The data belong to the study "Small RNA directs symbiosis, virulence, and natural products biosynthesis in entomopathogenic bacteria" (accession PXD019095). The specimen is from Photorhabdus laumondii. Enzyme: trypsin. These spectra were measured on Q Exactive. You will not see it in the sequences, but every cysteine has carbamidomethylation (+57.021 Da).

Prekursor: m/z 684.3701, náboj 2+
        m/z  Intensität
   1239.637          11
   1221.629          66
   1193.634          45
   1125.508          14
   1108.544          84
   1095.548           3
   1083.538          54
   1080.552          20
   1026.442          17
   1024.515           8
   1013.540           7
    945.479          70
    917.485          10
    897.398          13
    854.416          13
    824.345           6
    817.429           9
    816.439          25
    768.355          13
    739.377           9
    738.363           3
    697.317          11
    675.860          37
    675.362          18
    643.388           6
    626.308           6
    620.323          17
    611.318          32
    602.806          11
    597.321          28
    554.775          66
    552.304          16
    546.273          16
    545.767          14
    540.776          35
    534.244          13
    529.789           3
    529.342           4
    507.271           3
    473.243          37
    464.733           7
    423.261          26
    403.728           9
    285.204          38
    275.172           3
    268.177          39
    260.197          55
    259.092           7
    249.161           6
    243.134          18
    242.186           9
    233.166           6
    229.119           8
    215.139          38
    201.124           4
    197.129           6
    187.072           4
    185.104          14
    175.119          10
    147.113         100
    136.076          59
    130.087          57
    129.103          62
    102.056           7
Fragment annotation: 147.113 y(1) | 260.197 y(2) | 423.261 y(3) | 552.304 y(4) | 738.363 y(6) | 1083.538 y(9) | 1239.637 y(10) | 620.323 y(10) 2+ | 285.204 b(2) | 816.439 b(7) | 945.479 b(8) | 473.243 b(8) 2+ | 1108.544 b(9) | 554.775 b(9) 2+ | 1221.629 b(10) | 611.318 b(10) 2+ | 129.103 y(1)-H2O | 130.087 y(1)-NH3 | 242.186 y(2)-H2O | 268.177 b(2)-NH3 | 464.733 b(8)-NH3 2+ | 545.767 b(9)-H2O 2+ | 602.806 b(10)-NH3 2+ | 917.485 a(8) | 1080.552 a(9) | 1193.634 a(10) | 675.362 parent-H2O 2+ | 675.860 parent-NH3 2+ | 187.072 GE internal | 259.092 EE internal | 102.056 immonium E | 136.076 immonium Y | 546.273 b(9)-H2O 2+ iso1 | 817.429 b(7) iso1
Likeliest peptide: KRPFTGEEYLK
Confidence: 99%
Also possible: none found
Monoisotopic mass: 1366.7245 Da; Precursor mass error: +0.8 ppm; Intensity explained: 77%; Bonds covered: 7 of 10; Source protein: 4-hydroxyphenylacetate 3-monooxygenase, oxygenase component (hpaB, A0A6L9JNE8); Organism: Photorhabdus laumondii; Measured neutral mass: 1366.726 Da